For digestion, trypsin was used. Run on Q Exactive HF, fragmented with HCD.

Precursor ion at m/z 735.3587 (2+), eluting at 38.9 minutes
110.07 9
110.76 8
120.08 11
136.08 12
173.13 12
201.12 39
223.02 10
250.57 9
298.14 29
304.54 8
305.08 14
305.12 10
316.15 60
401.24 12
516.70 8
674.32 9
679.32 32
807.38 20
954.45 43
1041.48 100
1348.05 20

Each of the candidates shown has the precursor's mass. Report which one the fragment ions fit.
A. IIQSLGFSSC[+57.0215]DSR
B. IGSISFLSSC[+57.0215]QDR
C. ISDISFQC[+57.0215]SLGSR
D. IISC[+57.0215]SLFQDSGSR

C

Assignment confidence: very high, 99%
Peaks accounted for:
m/z 120.08: Imm-F
m/z 173.13: a(2)
m/z 201.12: b(2)
m/z 298.14: b(3)-H2O
m/z 316.15: b(3)
m/z 679.32: y(6)
m/z 807.38: y(7)
m/z 954.45: y(8)
m/z 1041.48: y(9)